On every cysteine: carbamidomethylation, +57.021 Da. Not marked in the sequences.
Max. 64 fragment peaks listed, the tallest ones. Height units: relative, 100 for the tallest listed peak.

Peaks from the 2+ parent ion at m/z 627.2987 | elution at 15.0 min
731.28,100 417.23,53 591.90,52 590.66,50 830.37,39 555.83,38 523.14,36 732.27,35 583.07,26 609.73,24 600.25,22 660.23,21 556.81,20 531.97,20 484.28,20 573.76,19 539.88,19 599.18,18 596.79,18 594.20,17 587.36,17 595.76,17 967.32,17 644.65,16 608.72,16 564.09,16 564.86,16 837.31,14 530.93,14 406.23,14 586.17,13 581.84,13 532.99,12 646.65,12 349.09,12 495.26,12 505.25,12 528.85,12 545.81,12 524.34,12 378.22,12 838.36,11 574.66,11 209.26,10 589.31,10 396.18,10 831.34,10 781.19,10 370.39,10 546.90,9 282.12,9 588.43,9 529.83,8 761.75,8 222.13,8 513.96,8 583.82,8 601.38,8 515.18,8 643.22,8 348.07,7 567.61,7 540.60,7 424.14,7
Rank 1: GTQHVAQDAGNR
Est. probability: 0.99
Competing matches: -
Chemical formula: C49H80N20O19; Calculated monoisotopic mass: 1252.5909 Da; Precursor error: -6.4 ppm; Share of listed intensity explained: 36%; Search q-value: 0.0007; Observed mass: 1252.583 Da; Residues whose order the peaks leave open: G1-Q3, Q7-D8, A9-R12
Fragment ions:
731.28,100(y7) 417.23,53(y4) 591.90,52(none) 590.66,50(none) 830.37,39(y8) 555.83,38(none) 523.14,36(b5) 732.27,35(y7 iso1) 583.07,26(none) 609.73,24(none) 600.25,22(none) 660.23,21(y6) 556.81,20(none) 531.97,20(none) 484.28,20(y9^2) 573.76,19(none) 539.88,19(none) 599.18,18(none) 596.79,18(none) 594.20,17(b6) 587.36,17(none) 595.76,17(none) 967.32,17(y9) 644.65,16(none) 608.72,16(none) 564.09,16(none) 564.86,16(none) 837.31,14(b8) 530.93,14(none) 406.23,14(none) 586.17,13(none) 581.84,13(none) 532.99,12(none) 646.65,12(none) 349.09,12(none) 495.26,12(a5) 505.25,12(b5-H2O) 528.85,12(none) 545.81,12(none) 524.34,12(none) 378.22,12(none) 838.36,11(none) 574.66,11(none) 209.26,10(none) 589.31,10(none) 396.18,10(a4) 831.34,10(y8 iso1) 781.19,10(none) 370.39,10(none) 546.90,9(none) 282.12,9(none) 588.43,9(none) 529.83,8(none) 761.75,8(none) 222.13,8(none) 513.96,8(none) 583.82,8(none) 601.38,8(none) 515.18,8(none) 643.22,8(y6-NH3) 348.07,7(none) 567.61,7(none) 540.60,7(none) 424.14,7(b4)

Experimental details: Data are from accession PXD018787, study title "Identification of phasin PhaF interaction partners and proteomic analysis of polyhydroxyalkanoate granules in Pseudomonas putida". Species of origin: Pseudomonas putida KT2440. Sample conditions: strain: KT2440; material: PHA granules; medium: M63 nitrogen-limited minimal medium with 15 mM sodium octanoate; time: 24 hours; extract: glycerol gradient granule isolation. Digest: trypsin. Precursors were fragmented using CID; instrument: LTQ Orbitrap Velos. Fragments were measured at unit resolution, so match them within 0.5 m/z.